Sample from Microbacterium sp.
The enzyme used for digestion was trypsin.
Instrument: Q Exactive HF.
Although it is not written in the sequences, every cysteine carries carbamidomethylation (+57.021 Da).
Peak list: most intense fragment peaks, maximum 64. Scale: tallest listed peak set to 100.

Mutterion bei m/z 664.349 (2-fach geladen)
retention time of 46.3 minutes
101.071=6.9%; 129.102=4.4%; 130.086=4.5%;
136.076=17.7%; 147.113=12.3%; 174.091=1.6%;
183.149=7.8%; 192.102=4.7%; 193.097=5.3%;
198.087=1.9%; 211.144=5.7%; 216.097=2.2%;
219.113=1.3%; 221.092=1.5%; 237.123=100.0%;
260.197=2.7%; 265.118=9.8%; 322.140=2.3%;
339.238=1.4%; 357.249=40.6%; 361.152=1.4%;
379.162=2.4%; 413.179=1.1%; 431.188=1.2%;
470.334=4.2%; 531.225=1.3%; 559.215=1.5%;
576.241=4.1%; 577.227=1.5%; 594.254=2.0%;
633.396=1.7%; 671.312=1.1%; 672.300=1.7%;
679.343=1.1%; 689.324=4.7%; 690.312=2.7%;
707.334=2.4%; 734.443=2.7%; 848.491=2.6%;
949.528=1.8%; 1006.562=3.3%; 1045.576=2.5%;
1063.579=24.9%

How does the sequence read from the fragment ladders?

Precursor (2+) at m/z 664.349: neutral mass 1326.683 Da.

y series, read from the C-terminus, beginning at water plus a proton (19.018):
y1 147.113: +128.095 = K
y2 260.197: +113.084 = L/I
y3 357.249: +97.052 = P
y4 470.334: +113.085 = L/I
y5 633.396: +163.062 = Y
y6 734.443: +101.047 = T
y7 848.491: +114.048 = N
y8 949.528: +101.037 = T
y9 1006.562: +57.034 = G
y10 1063.579: +57.017 = G
Taking the last y ion from MH+ leaves 264.11 = a gap that fits T + Y (order open)

In the b series, reading runs from the N-terminus and begins at a proton (1.007):
b2 265.118: +264.111 = a gap that fits T + Y (order open)
b3 322.140: +57.022 = G
b4 379.162: +57.022 = G
b6 594.254: +215.092 = a gap that fits N + T, or Q + S (order open)

From these steps alone: [gap 264.111]GGTNTYLPLK. Leu and Ile weigh the same, so both are written L.

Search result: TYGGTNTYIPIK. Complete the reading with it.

- TY: calculated 264.111, observed 264.111
Its calculated mass is 1326.682 Da, and the precursor gives 1326.683.

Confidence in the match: almost certain, 99%
Peak labels: 129.102 y1-H2O, 130.086 y1-NH3, 136.076 immonium Y, 147.113 y1, 183.149 internal IP-CO, 193.097 internal YG-CO, 198.087 internal TN-H2O, 211.144 internal IP, 216.097 internal TN, 221.092 internal YG, 237.123 a2, 260.197 y2, 265.118 b2, 322.140 b3, 339.238 y3-H2O, 357.249 y3, 361.152 b4-H2O, 379.162 b4, 470.334 y4, 576.241 b6-H2O, 577.227 b6-NH3, 594.254 b6, 633.396 y5, 734.443 y6, 848.491 y7, 949.528 y8, 1006.562 y9, 1045.576 y10-H2O, 1063.579 y10